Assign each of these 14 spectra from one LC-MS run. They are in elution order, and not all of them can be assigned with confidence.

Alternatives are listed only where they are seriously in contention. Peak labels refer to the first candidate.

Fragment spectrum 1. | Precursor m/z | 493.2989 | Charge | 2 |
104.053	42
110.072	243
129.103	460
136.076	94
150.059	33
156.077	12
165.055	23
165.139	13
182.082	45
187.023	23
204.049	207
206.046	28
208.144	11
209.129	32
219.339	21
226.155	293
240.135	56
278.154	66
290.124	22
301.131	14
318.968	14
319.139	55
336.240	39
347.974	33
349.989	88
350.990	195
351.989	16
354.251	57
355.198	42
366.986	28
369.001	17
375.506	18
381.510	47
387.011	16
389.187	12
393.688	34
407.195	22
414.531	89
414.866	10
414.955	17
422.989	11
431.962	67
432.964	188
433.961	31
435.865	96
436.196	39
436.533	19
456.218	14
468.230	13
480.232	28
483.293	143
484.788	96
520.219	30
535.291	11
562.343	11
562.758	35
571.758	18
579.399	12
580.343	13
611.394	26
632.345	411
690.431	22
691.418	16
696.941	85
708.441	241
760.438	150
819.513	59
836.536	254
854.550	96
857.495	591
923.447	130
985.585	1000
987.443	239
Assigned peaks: {"y1 +M": 150.059, "y2 +K": 278.154, "y3 +E": 407.195, "y4 +K": 535.291, "y5 +P": 632.345, "y6 +K": 760.438, "y7 +P": 857.495, "b2 +KP": 226.155, "b3 +K": 354.251, "b5 +PK": 579.399, "b6 +E": 708.441, "b7 +K": 836.536, "y3-18": 389.187, "b2-18": 208.144, "b2-17": 209.129, "b3-18": 336.240, "b6-18": 690.431, "b6-17": 691.418, "b7-17": 819.513, "parent-17^2+": 484.788, "parent": 985.585, "internal-PKE": 355.198, "internal-KPKE": 483.293, "internal-PKPKE": 580.343, "immonium M": 104.053}
Interpretation: KPKPKEKM
Confidence in the match: high, 99%
Precursor mass error: +4.3 ppm | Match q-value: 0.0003 | Neutral mass: 984.583 Da

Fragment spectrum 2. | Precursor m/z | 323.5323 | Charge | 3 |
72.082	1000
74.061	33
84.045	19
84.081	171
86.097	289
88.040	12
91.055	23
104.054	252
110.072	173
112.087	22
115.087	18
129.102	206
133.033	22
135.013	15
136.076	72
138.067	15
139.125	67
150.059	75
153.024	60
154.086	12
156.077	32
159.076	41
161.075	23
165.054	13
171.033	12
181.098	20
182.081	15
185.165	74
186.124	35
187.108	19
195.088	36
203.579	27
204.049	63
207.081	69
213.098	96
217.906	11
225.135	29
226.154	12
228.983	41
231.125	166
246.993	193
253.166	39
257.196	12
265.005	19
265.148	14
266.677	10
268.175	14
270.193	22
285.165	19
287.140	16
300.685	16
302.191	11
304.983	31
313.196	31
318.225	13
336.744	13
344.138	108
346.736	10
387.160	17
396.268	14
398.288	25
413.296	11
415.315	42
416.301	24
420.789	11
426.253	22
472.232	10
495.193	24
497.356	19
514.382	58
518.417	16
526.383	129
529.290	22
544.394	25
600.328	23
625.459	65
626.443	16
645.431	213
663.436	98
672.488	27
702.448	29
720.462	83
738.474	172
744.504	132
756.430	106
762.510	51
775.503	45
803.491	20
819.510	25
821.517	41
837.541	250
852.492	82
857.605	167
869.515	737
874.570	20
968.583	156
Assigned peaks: {"y1 +M": 150.059, "y2 +G": 207.081, "y3 +H": 344.138, "y4 +K": 472.232, "y5 +K": 600.328, "y6 +R": 756.430, "y7 +I": 869.515, "b4": 497.356, "b6 +KH": 762.510, "y7-17": 852.492, "b6-18": 744.504, "a2": 185.165, "parent": 968.583, "internal-HG": 195.088, "internal-KK": 257.196, "internal-IR": 270.193, "internal-IRK": 398.288, "internal-RKK": 413.296, "internal-IRKK": 526.383, "immonium V": 72.082, "immonium K-17": 84.081, "immonium L/I": 86.097, "immonium M": 104.054, "immonium H": 110.072, "immonium R-17": 112.087}
Interpretation: VIRKKHGM
Confidence in the match: high, 99%
Precursor mass error: +0.1 ppm | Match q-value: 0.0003 | Neutral mass: 967.575 Da

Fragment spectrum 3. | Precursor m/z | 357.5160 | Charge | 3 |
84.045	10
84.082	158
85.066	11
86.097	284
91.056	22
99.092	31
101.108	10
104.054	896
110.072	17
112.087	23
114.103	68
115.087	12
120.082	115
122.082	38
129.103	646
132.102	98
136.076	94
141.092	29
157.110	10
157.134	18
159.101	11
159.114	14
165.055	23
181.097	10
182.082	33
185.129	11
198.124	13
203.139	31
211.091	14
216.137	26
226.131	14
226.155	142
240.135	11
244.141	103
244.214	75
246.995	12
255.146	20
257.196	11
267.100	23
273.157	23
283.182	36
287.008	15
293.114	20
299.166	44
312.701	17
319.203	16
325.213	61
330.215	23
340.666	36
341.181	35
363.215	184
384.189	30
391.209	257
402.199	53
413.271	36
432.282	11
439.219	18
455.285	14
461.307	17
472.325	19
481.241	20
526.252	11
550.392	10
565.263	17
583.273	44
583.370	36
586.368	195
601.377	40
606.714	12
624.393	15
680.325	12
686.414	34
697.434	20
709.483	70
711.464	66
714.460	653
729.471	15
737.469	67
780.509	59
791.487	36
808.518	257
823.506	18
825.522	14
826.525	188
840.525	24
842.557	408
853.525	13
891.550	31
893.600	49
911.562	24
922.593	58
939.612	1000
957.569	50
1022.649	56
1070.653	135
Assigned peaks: {"y1 +Y": 182.082, "y3 +KE": 439.219, "y4 +S": 526.252, "y5 +G": 583.273, "y6 +P": 680.325, "y6^2+": 340.666, "b2 +RS": 244.141, "b3 +F": 391.209, "y2-18": 293.114, "y5-18": 565.263, "b2-18": 226.131, "a3": 363.215, "immonium E-18": 84.045, "immonium K-17": 84.082, "immonium K": 101.108, "immonium R-17": 112.087, "immonium F": 120.082, "immonium Y": 136.076}
Interpretation: RSFPGSKEY
Confidence in the match: fairly high, 90%
Precursor mass error: +6.4 ppm | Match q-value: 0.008 | Neutral mass: 1069.526 Da

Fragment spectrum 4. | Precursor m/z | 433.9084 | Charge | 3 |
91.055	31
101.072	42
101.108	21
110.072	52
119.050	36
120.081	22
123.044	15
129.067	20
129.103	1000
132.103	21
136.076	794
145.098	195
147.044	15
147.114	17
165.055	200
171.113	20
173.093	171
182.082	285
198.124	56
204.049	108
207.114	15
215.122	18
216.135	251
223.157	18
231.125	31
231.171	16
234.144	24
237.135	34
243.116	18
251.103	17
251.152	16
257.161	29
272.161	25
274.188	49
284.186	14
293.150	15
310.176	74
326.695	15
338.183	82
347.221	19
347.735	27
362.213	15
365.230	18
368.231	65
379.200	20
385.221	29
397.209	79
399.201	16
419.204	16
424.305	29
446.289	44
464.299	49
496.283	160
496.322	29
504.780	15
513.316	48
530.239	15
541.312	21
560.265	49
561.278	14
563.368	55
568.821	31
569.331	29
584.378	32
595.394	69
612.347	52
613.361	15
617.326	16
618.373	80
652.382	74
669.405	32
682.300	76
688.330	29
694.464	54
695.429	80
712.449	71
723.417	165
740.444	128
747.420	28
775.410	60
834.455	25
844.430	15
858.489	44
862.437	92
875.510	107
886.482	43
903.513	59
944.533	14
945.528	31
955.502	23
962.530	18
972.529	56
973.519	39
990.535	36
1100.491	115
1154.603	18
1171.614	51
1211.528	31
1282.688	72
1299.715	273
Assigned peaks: {"y1 +Y": 182.082, "y2 +K": 310.176, "y3 +S": 397.209, "y4 +Y": 560.265, "y6 +GA": 688.330, "y10": 1171.614, "b4": 513.316, "b4^2+": 257.161, "b6 +VG": 669.405, "b7 +A": 740.444, "b8 +Y": 903.513, "b9 +S": 990.535, "y2-17": 293.150, "y3-18": 379.200, "y10-17": 1154.603, "b4-17": 496.283, "b6-17": 652.382, "b6-17^2+": 326.695, "b7-17": 723.417, "b7-17^2+": 362.213, "b8-17": 886.482, "b9-18": 972.529, "b9-17": 973.519, "a1": 101.108, "a7": 712.449, "a8": 875.510, "parent": 1299.715, "internal-LRD": 385.221, "immonium Y": 136.076}
Interpretation: KLRDVGAYSKY
Confidence in the match: high, 99%
Precursor mass error: +3.9 ppm | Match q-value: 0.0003 | Neutral mass: 1298.703 Da

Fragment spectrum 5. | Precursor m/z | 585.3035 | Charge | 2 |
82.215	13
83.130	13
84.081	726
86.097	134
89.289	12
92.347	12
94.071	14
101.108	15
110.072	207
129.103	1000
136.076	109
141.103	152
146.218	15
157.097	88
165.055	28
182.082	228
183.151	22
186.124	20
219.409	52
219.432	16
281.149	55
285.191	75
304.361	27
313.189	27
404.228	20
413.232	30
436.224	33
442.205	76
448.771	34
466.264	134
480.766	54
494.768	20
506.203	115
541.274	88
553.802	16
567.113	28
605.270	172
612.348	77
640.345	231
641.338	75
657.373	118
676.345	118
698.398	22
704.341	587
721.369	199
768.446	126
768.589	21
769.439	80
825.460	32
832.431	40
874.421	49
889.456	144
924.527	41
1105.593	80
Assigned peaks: {"y1 +Y": 182.082, "y2 +V": 281.149, "y4 +KG": 466.264, "b4": 506.203, "b5 +V": 605.270, "b6 +V": 704.341, "b7 +K": 832.431, "b8 +G": 889.456, "b9^2+ +V": 494.768, "b4-64": 442.205, "b5-64": 541.274, "b6-64": 640.345, "b8-64": 825.460, "b8-18^2+": 436.224, "b9-64": 924.527, "a6": 676.345, "internal-VKG": 285.191, "immonium K-17": 84.081, "immonium K": 101.108, "immonium Y": 136.076}
Interpretation: RM[Oxidation]SDVVKGVY
Confidence in the match: high, 99%
Precursor mass error: +1.2 ppm | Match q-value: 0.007 | Neutral mass: 1168.592 Da

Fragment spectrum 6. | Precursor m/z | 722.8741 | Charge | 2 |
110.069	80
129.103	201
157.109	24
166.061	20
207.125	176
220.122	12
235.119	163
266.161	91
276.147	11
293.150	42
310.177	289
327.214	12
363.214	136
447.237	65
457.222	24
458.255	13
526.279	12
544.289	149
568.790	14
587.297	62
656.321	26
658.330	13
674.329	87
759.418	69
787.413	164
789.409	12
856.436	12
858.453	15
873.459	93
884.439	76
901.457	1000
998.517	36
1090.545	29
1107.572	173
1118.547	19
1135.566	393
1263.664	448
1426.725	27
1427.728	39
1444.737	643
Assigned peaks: {"y2 +KY": 310.177, "y3 +H": 447.237, "y4 +P": 544.289, "y5 +N": 658.330, "y7 +SI": 858.453, "b3 +RAV": 327.214, "b4 +M": 458.255, "b5 +E": 587.297, "b6 +S": 674.329, "b7 +I": 787.413, "b8 +N": 901.457, "b9 +P": 998.517, "b10 +H": 1135.566, "b11 +K": 1263.664, "y2-17": 293.150, "y4-18": 526.279, "b6-18": 656.321, "b8-17": 884.439, "a7": 759.418, "a8": 873.459, "a10": 1107.572, "parent": 1444.737, "internal-PH-28": 207.125, "internal-PH": 235.119, "internal-HK": 266.161, "internal-PHK": 363.214, "immonium H": 110.069}
Interpretation: RAVMESINPHKY
Confidence in the match: high, 99%
Precursor mass error: +3.0 ppm | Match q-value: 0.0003 | Neutral mass: 1443.734 Da

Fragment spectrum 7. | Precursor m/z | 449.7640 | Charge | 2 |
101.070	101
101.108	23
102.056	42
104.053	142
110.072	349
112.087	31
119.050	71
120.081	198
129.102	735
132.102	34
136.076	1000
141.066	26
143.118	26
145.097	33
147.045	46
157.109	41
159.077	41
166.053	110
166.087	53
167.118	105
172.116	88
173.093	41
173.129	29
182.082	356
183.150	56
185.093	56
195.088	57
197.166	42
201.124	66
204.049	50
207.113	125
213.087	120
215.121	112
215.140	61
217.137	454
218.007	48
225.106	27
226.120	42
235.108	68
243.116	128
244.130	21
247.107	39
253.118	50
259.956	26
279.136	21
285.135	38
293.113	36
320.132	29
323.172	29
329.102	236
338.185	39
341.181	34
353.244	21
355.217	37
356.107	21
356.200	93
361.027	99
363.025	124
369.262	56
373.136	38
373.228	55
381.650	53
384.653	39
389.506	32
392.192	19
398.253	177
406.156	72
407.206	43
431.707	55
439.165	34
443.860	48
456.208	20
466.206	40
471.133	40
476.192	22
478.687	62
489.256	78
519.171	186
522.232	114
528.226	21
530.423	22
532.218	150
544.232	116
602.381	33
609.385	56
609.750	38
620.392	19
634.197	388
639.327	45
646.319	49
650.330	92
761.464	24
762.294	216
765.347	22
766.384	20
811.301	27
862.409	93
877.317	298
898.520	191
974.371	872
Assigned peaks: {"y1 +M[Oxidation]": 166.053, "y2 +I": 279.136, "y7": 761.464, "b2 +HG": 195.088, "b6": 620.392, "y1-64": 102.056, "y2-64": 215.140, "b6-18": 602.381, "parent": 898.520, "immonium K": 101.108, "immonium M": 104.053, "immonium H": 110.072}
Interpretation: HGLIKAIM[Oxidation]
Confidence in the match: medium, 80%
Neutral mass: 897.513 Da

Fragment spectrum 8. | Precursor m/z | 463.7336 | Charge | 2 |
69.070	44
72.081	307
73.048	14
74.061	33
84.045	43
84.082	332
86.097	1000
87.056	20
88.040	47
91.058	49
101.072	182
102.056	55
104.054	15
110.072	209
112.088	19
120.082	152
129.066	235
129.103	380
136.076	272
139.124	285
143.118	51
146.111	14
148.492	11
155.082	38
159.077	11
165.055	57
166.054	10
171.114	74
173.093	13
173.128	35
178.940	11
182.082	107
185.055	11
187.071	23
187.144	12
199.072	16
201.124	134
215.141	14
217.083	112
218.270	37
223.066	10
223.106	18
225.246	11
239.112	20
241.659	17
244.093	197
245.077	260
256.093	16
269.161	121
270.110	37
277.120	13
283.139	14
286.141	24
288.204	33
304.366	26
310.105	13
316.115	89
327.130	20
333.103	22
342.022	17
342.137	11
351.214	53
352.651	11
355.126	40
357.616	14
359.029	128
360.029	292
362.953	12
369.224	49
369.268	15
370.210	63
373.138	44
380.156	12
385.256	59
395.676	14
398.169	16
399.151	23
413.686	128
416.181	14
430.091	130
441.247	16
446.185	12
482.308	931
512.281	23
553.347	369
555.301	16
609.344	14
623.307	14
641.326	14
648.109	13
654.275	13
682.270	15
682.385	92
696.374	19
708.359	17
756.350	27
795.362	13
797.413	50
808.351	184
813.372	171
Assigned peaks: {"y2 +HL": 269.161, "y3 +T": 370.210, "y4 +A": 441.247, "y5 +A": 512.281, "y6 +E": 641.326, "y7 +D": 756.350, "y8 +G": 813.372, "b2 +IG": 171.114, "b3 +D": 286.141, "b8": 795.362, "y6-18": 623.307, "a2": 143.118, "internal-DEA": 316.115, "internal-GDEA": 373.138, "immonium T": 74.061, "immonium E-18": 84.045, "immonium L/I": 86.097, "immonium D": 88.040, "immonium E": 102.056, "immonium H": 110.072}
Interpretation: IGDEAATHL
Confidence in the match: high, 99%
Precursor mass error: +2.3 ppm | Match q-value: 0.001 | Neutral mass: 925.453 Da

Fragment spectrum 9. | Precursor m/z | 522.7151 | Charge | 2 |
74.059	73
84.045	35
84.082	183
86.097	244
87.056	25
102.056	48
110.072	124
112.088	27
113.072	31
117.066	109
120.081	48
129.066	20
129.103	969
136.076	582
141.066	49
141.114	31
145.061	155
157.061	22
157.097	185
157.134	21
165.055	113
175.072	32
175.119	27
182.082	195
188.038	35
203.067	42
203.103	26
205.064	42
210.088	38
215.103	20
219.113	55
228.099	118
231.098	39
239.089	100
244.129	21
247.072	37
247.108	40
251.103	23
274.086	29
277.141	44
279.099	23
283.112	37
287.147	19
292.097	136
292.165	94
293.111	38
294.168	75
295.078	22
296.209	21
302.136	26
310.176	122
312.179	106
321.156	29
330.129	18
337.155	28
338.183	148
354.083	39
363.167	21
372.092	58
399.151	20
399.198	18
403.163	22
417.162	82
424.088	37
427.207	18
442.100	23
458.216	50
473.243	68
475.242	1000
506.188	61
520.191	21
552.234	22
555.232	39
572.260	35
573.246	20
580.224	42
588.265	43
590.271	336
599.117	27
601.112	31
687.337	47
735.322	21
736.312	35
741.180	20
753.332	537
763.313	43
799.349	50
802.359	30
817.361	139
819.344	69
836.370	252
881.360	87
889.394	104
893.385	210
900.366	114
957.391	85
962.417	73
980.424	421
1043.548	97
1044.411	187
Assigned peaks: {"y1 +Y": 182.082, "y2 +R": 338.183, "y3 +H": 475.242, "y4 +D": 590.271, "y5 +Y": 753.332, "y6 +M[Oxidation]": 900.366, "y7 +G": 957.391, "b2 +SG": 145.061, "b3 +M[Oxidation]": 292.097, "y2-17": 321.156, "y3-17": 458.216, "y4-18": 572.260, "y4-17": 573.246, "y5-18": 735.322, "y5-17": 736.312, "y6-64": 836.370, "b3-64": 228.099, "b3-18": 274.086, "b5-64": 506.188, "b7-64": 799.349, "a2": 117.066, "immonium H": 110.072, "immonium R-17": 112.088, "immonium Y": 136.076}
Interpretation: SGM[Oxidation]YDHRY
Confidence in the match: high, 99%
Precursor mass error: +2.5 ppm | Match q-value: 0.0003 | Neutral mass: 1043.416 Da

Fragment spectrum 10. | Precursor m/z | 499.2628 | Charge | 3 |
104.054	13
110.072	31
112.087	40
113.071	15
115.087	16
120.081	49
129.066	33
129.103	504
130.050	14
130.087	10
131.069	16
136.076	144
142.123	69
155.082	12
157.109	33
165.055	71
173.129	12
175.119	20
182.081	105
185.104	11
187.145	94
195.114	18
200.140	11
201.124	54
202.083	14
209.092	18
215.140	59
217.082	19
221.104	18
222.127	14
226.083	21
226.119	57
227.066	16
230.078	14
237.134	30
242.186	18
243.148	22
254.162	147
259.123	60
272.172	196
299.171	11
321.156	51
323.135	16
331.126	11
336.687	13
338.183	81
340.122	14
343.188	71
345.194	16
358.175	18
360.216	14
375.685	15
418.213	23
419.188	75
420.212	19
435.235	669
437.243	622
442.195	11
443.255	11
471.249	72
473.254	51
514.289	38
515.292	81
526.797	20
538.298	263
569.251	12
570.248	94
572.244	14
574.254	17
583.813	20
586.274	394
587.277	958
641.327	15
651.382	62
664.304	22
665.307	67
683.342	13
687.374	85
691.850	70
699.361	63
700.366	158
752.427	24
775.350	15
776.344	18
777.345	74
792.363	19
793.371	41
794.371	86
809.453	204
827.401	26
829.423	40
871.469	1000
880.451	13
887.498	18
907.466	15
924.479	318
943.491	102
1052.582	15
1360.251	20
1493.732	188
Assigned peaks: {"y1 +Y": 182.081, "y2 +R": 338.183, "y4 +TV": 538.298, "y5 +I": 651.382, "y6 +T": 752.427, "y7 +G": 809.453, "y8 +D": 924.479, "y9 +K": 1052.582, "y9^2+": 526.797, "y10^2+ +N": 583.813, "y11^2+ +D": 641.327, "y12^2+ +T": 691.850, "b2 +IT": 215.140, "y2-17": 321.156, "y12-17^2+": 683.342, "a2": 187.145, "internal-TDN": 331.126, "internal-DNK": 358.175, "immonium R-17": 112.087, "immonium Y": 136.076}
Interpretation: ITDNKDGTITVRY
Confidence in the match: high, 99%
Precursor mass error: -0.8 ppm | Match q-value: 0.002 | Neutral mass: 1494.767 Da

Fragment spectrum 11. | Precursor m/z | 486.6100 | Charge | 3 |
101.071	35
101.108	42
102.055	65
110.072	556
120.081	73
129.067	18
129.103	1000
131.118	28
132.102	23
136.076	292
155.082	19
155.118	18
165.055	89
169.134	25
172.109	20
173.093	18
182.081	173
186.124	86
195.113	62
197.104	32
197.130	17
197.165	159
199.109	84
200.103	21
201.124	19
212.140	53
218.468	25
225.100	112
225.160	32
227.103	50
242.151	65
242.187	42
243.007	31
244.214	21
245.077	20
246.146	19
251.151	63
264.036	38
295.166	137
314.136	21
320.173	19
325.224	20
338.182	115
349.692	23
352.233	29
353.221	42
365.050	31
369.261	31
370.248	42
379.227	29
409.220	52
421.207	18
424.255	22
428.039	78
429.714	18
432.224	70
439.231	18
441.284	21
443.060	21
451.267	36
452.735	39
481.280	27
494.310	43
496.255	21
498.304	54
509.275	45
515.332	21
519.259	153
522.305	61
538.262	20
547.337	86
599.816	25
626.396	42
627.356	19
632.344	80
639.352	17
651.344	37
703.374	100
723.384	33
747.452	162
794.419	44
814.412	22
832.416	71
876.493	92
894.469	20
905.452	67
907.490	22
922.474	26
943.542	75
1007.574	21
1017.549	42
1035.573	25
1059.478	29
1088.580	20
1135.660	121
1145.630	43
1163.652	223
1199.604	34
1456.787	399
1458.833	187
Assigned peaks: {"y1 +Y": 182.081, "y2 +L": 295.166, "y3 +H": 432.224, "y4 +S": 519.259, "y5 +L": 632.344, "y6 +A": 703.374, "y7 +E": 832.416, "y9 +GK": 1017.549, "y9^2+": 509.275, "y10 +A": 1088.580, "b2 +KI": 242.187, "b3 +Q": 370.248, "b4 +A": 441.284, "b5 +G": 498.304, "b6 +K": 626.396, "b11": 1163.652, "y7-18": 814.412, "y11-17": 1199.604, "y11-18^2+": 599.816, "b2-17": 225.160, "b3-18": 352.233, "b3-17": 353.221, "b4-17": 424.255, "b4-18^2+": 212.140, "b5-17": 481.280, "b11-18": 1145.630, "a1": 101.108, "a11": 1135.660, "internal-LSH-18": 320.173, "internal-LSH": 338.182, "internal-ALSH": 409.220, "internal-LSHL": 451.267, "immonium Q": 101.071, "immonium E": 102.055, "immonium H": 110.072, "immonium Y": 136.076}
Interpretation: KIQAGKEALSHLY
Confidence in the match: high, 99%
Precursor mass error: +3.0 ppm | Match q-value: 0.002 | Neutral mass: 1456.808 Da

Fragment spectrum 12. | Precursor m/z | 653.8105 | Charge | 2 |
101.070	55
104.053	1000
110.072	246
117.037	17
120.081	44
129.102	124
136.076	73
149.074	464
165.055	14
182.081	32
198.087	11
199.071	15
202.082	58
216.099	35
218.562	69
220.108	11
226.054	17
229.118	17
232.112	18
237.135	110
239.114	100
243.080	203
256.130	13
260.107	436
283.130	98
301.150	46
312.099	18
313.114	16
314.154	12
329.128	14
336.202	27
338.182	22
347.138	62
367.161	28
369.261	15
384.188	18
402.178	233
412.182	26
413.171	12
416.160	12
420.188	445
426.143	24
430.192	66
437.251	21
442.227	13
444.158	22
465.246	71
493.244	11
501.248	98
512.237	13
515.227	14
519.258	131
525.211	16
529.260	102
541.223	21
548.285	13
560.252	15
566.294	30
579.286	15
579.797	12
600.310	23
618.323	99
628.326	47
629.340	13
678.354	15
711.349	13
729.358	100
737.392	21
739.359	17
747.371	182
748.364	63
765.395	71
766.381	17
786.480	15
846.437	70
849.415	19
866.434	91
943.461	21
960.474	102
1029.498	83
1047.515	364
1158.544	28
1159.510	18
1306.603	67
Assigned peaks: {"y1 +Y": 182.081, "y2 +T": 283.130, "y3 +H": 420.188, "y4 +V": 519.258, "y5 +V": 618.323, "y6 +E": 747.371, "y7 +V": 846.437, "y8 +N": 960.474, "y9 +S": 1047.515, "b2 +MQ": 260.107, "b3 +S": 347.138, "b5 +NV": 560.252, "y3-18": 402.178, "y4-18": 501.248, "y5-18": 600.310, "y6-18": 729.358, "y8-17": 943.461, "y9-18": 1029.498, "y10-17": 1158.544, "y10-18^2+": 579.286, "b2-17": 243.080, "b3-18": 329.128, "b4-17": 444.158, "a2": 232.112, "internal-QS-18": 198.087, "internal-SN": 202.082, "internal-QS": 216.099, "internal-VE": 229.118, "internal-VH": 237.135, "internal-HT": 239.114, "internal-SNV": 301.150, "internal-VVH": 336.202, "internal-VHT": 338.182, "internal-SNVE": 430.192, "internal-VVHT": 437.251, "internal-EVVH": 465.246, "immonium Q": 101.070, "immonium M": 104.053, "immonium H": 110.072, "immonium Y": 136.076}
Interpretation: MQSNVEVVHTY
Confidence in the match: high, 99%
Precursor mass error: +3.1 ppm | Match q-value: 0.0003 | Neutral mass: 1305.606 Da

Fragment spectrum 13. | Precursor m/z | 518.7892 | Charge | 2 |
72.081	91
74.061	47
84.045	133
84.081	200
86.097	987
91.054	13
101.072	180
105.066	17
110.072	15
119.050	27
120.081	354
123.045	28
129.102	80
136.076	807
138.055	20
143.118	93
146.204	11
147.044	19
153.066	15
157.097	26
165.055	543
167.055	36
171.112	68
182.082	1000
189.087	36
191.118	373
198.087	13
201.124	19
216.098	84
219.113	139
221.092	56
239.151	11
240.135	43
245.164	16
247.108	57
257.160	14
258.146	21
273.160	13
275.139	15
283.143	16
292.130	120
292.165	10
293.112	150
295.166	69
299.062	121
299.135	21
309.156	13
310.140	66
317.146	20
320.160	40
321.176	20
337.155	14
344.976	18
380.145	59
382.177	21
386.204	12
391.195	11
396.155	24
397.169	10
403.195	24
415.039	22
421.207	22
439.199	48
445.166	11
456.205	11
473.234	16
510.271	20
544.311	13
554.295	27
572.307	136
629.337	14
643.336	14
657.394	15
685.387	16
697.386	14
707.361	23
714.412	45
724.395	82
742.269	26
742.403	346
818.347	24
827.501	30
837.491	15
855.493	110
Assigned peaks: {"y1 +Y": 182.082, "y2 +L": 295.166, "b2 +KQ": 257.160, "b3 +E": 386.204, "b4 +S": 473.234, "b5 +V": 572.307, "b6 +L": 685.387, "b7 +G": 742.403, "b8 +L": 855.493, "b2-18": 239.151, "b2-17": 240.135, "b4-17": 456.205, "b5-18": 554.295, "b7-18": 724.395, "b8-18": 837.491, "a5": 544.311, "a6": 657.394, "a7": 714.412, "a8": 827.501, "parent-17^2+": 510.271, "internal-LG-28": 143.118, "internal-LG": 171.112, "immonium V": 72.081, "immonium E-18": 84.045, "immonium K-17": 84.081, "immonium L/I": 86.097, "immonium Q": 101.072, "immonium Y": 136.076}
Interpretation: KQESVLGLY
Confidence in the match: high, 99%
Precursor mass error: +3.6 ppm | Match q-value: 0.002 | Neutral mass: 1035.564 Da

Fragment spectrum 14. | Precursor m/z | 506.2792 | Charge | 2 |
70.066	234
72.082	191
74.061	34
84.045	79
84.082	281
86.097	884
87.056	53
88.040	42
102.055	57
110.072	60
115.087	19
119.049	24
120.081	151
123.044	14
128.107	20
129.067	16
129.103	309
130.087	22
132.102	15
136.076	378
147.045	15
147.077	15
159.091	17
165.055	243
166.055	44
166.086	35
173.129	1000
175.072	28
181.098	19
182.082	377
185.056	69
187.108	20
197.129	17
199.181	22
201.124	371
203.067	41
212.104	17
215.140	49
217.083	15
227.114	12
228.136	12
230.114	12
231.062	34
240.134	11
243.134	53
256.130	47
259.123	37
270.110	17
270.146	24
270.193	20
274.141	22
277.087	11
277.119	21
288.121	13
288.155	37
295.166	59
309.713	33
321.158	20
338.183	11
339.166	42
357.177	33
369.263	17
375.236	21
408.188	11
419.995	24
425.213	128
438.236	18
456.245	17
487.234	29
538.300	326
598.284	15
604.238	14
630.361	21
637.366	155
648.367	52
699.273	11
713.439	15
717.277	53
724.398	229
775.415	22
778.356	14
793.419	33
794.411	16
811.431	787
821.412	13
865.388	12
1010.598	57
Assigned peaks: {"y1 +Y": 182.082, "y2 +R": 338.183, "y3 +S": 425.213, "y4 +L": 538.300, "y5 +V": 637.366, "y6 +S": 724.398, "y7 +S": 811.431, "b2 +SL": 201.124, "b3 +S": 288.155, "y2-17": 321.158, "y3-17": 408.188, "y7-18": 793.419, "y7-17": 794.411, "b3-18": 270.146, "b4-18": 357.177, "b5-18": 456.245, "a2": 173.129, "internal-SS-28": 147.077, "internal-SS": 175.072, "internal-SV": 187.108, "internal-SSV-18": 256.130, "internal-SSV": 274.141, "immonium V": 72.082, "immonium L/I": 86.097, "immonium Y": 136.076}
Interpretation: SLSSVLSRY
Confidence in the match: high, 99%
Precursor mass error: +4.1 ppm | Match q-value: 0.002 | Neutral mass: 1010.544 Da

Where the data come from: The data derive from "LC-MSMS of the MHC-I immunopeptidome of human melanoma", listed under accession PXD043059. This sample is of Homo sapiens origin. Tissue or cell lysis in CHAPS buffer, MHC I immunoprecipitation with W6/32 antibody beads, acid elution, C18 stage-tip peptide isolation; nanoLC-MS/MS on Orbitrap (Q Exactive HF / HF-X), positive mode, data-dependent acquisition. The sample: extract: MHC class I immunoprecipitated peptides. Note that the peptides were measured with no protease digestion.